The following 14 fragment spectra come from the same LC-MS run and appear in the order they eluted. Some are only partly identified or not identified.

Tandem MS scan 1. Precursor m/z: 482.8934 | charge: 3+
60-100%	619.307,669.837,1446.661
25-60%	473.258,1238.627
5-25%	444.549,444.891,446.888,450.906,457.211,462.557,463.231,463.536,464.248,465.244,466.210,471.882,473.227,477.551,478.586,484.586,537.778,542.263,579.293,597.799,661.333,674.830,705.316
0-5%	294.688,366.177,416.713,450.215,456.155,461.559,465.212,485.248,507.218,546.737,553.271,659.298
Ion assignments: y4 at 542.263, y5 at 705.316, y9^2+ at 597.799, y10^3+ at 444.549, b3 at 366.177, b4 at 465.244, b5 at 579.293, precursor at 1446.661
Putative IDs:
1. DHLVNYYEHEK: 90%
Mods: none | Chemical formula: C65H91N17O21 | Intensity explained: 29%

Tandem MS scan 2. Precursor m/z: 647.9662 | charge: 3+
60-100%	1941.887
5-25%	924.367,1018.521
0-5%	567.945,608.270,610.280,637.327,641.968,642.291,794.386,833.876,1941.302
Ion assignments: y9 at 1018.521, y16^3+ at 610.280, b5 at 608.270, b8 at 924.367, b15^2+ at 833.876, precursor-18^3+ at 641.968, precursor-17^3+ at 642.291, precursor at 1941.887
Putative IDs:
1. (+42.01)-AEHVENSDPKGESLMEK: 60%

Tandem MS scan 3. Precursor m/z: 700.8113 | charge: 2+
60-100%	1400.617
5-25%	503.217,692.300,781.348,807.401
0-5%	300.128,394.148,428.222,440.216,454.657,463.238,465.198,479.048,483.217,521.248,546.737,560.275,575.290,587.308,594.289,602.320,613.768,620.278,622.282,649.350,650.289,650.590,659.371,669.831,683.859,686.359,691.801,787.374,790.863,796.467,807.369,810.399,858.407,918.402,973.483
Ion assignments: y7 at 781.348, y8 at 918.402, y9^2+ at 503.217, b5 at 483.217, b6 at 620.278, b12^2+ at 613.768, precursor-18^2+ at 691.801, precursor-17^2+ at 692.300, precursor at 1400.617
Putative IDs:
1. (-17.03)-QNGISHFEAGDSR: 90%
Mods: cyclisation to pyroglutamate on the N-terminus | Chemical formula: C58H85N19O22 | Intensity explained: 57%

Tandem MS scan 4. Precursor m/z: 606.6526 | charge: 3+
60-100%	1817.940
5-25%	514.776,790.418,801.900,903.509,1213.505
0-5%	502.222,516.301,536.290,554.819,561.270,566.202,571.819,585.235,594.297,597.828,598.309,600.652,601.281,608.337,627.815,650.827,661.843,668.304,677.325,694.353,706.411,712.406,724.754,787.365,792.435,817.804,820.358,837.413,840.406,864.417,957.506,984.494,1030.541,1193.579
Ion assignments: y6 at 677.325, y7 at 790.418, y8 at 903.509, y9^2+ at 516.301, b7 at 787.365, b9^2+ at 514.776, b11-18^2+ at 597.828, precursor-18^3+ at 600.652
Putative IDs:
1. AVSEREDKLLAEQMAK: 90%
Mods: none | Chemical formula: C76H132N22O27S | Intensity explained: 17%

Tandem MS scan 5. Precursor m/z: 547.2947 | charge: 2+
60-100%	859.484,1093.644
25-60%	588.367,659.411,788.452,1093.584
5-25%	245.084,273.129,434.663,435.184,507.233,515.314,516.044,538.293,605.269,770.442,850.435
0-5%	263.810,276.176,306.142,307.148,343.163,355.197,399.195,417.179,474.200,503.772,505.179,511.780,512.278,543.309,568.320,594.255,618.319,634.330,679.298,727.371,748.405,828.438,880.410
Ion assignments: y5 at 588.367, y6 at 659.411, y7 at 788.452, y8 at 859.484, y9^2+ at 511.780, b3 at 306.142, b4 at 435.184, y7-18 at 770.442, b4-18 at 417.179, precursor-18^2+ at 538.293, precursor at 1093.584, y9^2+ M+1 at 512.278
Putative IDs:
1. AYAEASIIQK: 99%
Mods: none | Chemical formula: C49H80N12O16 | Intensity explained: 57%

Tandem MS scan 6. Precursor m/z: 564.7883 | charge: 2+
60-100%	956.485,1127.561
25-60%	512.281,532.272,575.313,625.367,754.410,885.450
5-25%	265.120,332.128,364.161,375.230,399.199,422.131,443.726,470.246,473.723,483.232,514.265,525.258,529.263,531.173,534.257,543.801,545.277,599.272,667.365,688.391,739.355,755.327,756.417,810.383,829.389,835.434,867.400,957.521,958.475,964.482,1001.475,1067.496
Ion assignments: y3 at 399.199, y4 at 512.281, y5 at 625.367, y6 at 754.410, y7 at 885.450, y8 at 956.485, int(AME) at 332.128
Putative IDs:
1. ATAMELLHDK: 99%
Mods: none | Chemical formula: C48H81N13O16S | Intensity explained: 34%

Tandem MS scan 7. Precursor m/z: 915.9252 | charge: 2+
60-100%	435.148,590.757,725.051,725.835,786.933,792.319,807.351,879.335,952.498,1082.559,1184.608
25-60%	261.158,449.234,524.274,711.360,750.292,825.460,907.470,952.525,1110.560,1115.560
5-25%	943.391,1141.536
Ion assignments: y2 at 261.158, y4 at 449.234, y6 at 711.360, y9 at 952.498, b4 at 435.148, b7 at 750.292, b8 at 879.335, b10-64 at 943.391
Putative IDs:
1. SAEM(+15.99)VTDEGAIYVTSNK: 90%
Mods: oxidation on M4 | Chemical formula: C76H123N19O31S | Intensity explained: 32%

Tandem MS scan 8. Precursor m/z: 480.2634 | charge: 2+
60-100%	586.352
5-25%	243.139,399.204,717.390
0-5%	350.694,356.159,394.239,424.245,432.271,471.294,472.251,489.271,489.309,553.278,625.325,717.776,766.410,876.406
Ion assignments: y5 at 489.309, y6 at 586.352, y7 at 717.390, y5-18 at 471.294, y7-17^2+ at 350.694, b3-18 at 356.159, int(LMPG) at 399.204
Putative IDs:
1. ELMPGLTAK: 90%
Mods: none | Chemical formula: C42H74N10O13S | Intensity explained: 78%

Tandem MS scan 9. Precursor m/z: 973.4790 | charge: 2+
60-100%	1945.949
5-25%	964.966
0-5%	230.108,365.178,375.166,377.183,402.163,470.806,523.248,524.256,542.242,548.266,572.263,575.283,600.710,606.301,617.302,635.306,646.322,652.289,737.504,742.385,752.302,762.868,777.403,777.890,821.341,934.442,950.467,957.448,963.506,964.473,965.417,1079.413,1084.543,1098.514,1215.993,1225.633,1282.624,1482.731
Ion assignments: y5 at 548.266, y9 at 934.442, y12 at 1282.624, y14 at 1482.731, y15^2+ at 777.403, b4-18 at 375.166, b7-18 at 646.322, precursor-18^2+ at 964.473, precursor-17^2+ at 964.966, precursor at 1945.949
Putative IDs:
1. SAAYASIGKYSDALSDAQK: 90%
Mods: none | Chemical formula: C84H132N22O31 | Intensity explained: 72%

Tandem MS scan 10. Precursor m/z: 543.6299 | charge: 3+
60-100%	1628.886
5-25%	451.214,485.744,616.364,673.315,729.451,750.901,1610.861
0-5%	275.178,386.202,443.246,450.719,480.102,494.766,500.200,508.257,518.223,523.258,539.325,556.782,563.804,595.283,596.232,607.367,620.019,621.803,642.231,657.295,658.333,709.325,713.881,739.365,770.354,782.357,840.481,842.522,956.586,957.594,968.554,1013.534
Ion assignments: y5 at 616.364, y6 at 729.451, y7 at 842.522, y8 at 956.586, y10^2+ at 607.367, y13^2+ at 750.901, b6 at 673.315, b8^2+ at 450.719, b9 at 1013.534, b10^2+ at 563.804, y12-17^2+ at 713.881, precursor at 1628.886
Putative IDs:
1. KGDDEKNILLENLK: 99%
Mods: none | Chemical formula: C70H121N19O25 | Intensity explained: 65%

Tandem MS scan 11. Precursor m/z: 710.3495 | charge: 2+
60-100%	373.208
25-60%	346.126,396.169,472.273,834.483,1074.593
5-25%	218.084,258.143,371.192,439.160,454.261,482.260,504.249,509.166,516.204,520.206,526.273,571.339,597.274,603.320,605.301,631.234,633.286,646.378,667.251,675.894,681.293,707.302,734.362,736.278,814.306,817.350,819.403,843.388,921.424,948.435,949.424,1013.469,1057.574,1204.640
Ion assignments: y3 at 373.208, y4 at 472.273, y5 at 571.339, y9 at 1074.593, b3 at 346.126, b6 at 736.278, b8 at 948.435, y2-18 at 258.143, y4-18 at 454.261, y9-17 at 1057.574, int(FDQL) at 504.249, int(EFDQ) at 520.206
Putative IDs:
1. SEEFDQLVVPEK: 90%
Mods: none | Chemical formula: C63H98N14O23 | Intensity explained: 45%

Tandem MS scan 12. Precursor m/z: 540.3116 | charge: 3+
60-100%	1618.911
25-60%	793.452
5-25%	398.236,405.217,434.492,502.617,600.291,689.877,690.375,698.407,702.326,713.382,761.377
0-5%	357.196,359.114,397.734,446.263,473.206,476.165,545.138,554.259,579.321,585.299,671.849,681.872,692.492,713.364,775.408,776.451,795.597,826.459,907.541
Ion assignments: y4 at 446.263, y7 at 793.452, y13^3+ at 502.617, b5 at 600.291, b6 at 713.382, b6^2+ at 357.196, b7 at 826.459, b7-17^2+ at 405.217, precursor at 1618.911
Putative IDs:
1. LKDDQLLPLHAIDK: 90%
Mods: none | Chemical formula: C73H123N19O22 | Intensity explained: 64%

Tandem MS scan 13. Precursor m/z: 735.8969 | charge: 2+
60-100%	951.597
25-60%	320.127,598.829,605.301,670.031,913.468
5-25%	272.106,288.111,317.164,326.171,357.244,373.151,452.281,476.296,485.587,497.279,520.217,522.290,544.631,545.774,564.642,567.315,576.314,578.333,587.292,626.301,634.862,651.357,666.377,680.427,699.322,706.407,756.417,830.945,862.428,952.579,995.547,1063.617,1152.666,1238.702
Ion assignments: y3 at 357.244, y9 at 951.597, y9^2+ at 476.296, y12 at 1238.702, b3 at 320.127, b5 at 520.217, y10-17 at 1063.617, b4-18 at 373.151, int(EPV) at 326.171
Putative IDs:
1. TMSAEPVAVVELPK: 90%
Mods: none | Chemical formula: C65H111N15O21S | Intensity explained: 32%

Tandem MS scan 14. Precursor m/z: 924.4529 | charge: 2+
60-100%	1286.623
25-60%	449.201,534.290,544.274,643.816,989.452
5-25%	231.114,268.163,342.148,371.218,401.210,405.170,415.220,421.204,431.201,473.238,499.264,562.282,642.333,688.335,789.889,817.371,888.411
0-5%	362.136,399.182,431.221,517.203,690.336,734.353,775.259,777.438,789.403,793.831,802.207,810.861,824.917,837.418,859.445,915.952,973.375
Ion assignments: y3 at 401.210, y6 at 688.335, y7 at 817.371, y8 at 888.411, y9 at 989.452, y12 at 1286.623, y12^2+ at 643.816, b4 at 449.201, b5 at 562.282, b8 at 859.445, b4-18 at 431.201, b5-18 at 544.274, a5 at 534.290, precursor-17^2+ at 915.952, int(ITAE) at 415.220
Putative IDs:
1. AEFTLPSITAEESAPER: 90%
Mods: none | Chemical formula: C80H126N20O30 | Intensity explained: 73%

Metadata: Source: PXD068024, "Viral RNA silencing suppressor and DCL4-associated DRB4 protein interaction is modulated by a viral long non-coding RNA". The biological source of the sample is Nicotiana benthamiana. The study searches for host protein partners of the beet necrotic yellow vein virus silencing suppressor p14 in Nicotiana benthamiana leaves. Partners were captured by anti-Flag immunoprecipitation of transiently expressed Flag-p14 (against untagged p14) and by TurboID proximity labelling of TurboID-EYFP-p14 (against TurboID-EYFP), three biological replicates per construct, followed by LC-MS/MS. Proteins were cut into peptides with trypsin.